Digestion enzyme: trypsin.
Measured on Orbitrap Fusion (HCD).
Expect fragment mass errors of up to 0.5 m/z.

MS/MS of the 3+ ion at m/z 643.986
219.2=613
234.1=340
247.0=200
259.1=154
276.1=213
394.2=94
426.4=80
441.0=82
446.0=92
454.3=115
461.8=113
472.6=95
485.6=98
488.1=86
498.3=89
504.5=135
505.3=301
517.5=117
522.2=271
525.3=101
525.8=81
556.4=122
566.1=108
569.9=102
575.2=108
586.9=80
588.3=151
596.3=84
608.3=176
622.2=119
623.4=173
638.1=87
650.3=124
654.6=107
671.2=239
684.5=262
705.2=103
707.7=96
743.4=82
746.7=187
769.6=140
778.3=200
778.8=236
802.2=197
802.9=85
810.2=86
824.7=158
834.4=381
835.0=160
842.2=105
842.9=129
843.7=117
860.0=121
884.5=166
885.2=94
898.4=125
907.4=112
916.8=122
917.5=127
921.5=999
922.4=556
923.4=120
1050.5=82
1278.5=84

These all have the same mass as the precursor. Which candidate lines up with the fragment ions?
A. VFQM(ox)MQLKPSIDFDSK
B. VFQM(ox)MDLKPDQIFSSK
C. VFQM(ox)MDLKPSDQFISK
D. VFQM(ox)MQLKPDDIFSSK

C, VFQM(ox)MDLKPSDQFISK. The number of matched b and y ions is 8 for A, 10 for B, 12 for C and 8 for D.

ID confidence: 85%
Runners-up: VFQMM(ox)DLKPSDQFISK, probability 15%
Ions assigned for the first candidate:
y2 234.1
y5 622.2
y8 921.5
y9²⁺ 525.3
y12²⁺ 705.2
y14²⁺ 842.9
b2 247.0
b4 522.2
b8²⁺ 505.3
b10-H2O²⁺ 588.3
a2 219.2
precursor-H2O³⁺ 638.1
y8 iso1 922.4